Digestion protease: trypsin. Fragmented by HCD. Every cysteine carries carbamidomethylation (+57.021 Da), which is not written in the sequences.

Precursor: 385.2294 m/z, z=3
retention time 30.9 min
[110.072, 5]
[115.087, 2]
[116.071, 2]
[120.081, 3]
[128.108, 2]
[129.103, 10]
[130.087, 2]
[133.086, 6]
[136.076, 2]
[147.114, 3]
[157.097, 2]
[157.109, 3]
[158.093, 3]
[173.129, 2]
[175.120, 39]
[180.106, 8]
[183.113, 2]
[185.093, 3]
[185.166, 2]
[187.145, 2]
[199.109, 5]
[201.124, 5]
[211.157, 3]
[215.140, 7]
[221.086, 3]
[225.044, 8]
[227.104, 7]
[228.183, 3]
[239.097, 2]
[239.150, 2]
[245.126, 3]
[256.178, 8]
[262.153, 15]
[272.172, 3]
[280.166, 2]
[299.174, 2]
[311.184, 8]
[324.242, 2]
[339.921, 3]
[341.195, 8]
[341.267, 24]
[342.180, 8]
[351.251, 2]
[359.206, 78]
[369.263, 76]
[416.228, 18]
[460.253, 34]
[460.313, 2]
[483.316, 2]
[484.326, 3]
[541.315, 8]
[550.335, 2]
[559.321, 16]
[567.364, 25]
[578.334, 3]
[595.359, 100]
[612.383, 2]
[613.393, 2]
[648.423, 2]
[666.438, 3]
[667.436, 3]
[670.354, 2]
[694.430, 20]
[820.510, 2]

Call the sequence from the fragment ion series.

With m/z 385.2294 and charge 3+, the precursor has a neutral mass of 1152.666 Da.

Take water plus a proton (19.018) as the start and read the y series from the C-terminus:
y1 175.120: +156.102 = R
y2 262.153: +87.033 = S
y3 359.206: +97.053 = P
y4 460.253: +101.047 = T
y5 559.321: +99.068 = V
Remaining mass between the last y ion and MH+: 594.35 = unidentified residues

Stepping through the b ions from the N-terminus, beginning from a proton (1.007):
b2 256.178: +255.171 = a gap that could be R + V
b3 369.263: +113.085 = L/I
b5 595.359: +226.096 = a gap that could be E + P
b6 694.430: +99.071 = V

So far the sequence reads <gap 255.171>L<gap 226.096>VTPSR, with masses in place of the unread parts. Read L as L or I.

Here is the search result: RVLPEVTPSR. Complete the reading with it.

RV accounts for the 255.171 gap (calc. 255.170).
PE accounts for the 226.096 gap (calc. 226.095).
Calculated mass 1152.662 Da; observed 1152.666 Da.

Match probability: 99%
Peak annotations: b2-NH3++ at 120.081 | int. PS-CO at 157.097 | y1-H2O at 157.109 | y1-NH3 at 158.093 | int. VT-CO at 173.129 | y1 at 175.120 | y3++ at 180.106 | int. VT-H2O at 183.113 | int. PS at 185.093 | int. TP at 199.109 | int. VT at 201.124 | int. PE at 227.104 | a2 at 228.183 | b2-NH3 at 239.150 | y2-NH3 at 245.126 | b2 at 256.178 | y2 at 262.153 | y5++ at 280.166 | y3-H2O at 341.195 | a3 at 341.267 | y3-NH3 at 342.180 | b3-H2O at 351.251 | y3 at 359.206 | b3 at 369.263 | y4 at 460.253 | y5-H2O at 541.315 | y5 at 559.321 | a5 at 567.364 | b5-NH3 at 578.334 | b5 at 595.359 | a6 at 666.438 | y6-H2O at 670.354 | b6 at 694.430